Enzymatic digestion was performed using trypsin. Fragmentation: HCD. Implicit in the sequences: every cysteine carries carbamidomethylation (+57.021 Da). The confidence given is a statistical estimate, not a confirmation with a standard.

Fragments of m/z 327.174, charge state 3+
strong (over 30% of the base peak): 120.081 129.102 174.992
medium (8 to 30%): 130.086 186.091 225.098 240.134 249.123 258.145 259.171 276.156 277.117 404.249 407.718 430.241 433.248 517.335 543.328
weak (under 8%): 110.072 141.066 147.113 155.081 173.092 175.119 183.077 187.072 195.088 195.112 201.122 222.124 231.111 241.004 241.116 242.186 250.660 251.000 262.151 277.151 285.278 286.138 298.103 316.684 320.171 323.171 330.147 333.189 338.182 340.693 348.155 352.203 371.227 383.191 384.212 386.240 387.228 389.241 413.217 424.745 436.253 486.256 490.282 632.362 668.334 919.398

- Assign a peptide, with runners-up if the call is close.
  * FEADLKEK (99%)

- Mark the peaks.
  {"imm. F": 120.081, "y1-H2O": 129.102, "y1-NH3": 130.086, "y1": 147.113, "int AD": 187.072, "int LK": 242.186, "a2": 249.123, "y4-NH3^2": 250.660, "y2-H2O": 258.145, "y4^2": 259.171, "y2": 276.156, "b2": 277.117, "y5^2": 316.684, "b3-H2O": 330.147, "b3": 348.155, "y6^2": 352.203, "int LKE": 371.227, "y3-H2O": 386.240, "y3-NH3": 387.228, "y3": 404.249, "y7-H2O^2": 407.718, "int DLKE": 486.256, "y4": 517.335, "y5": 632.362}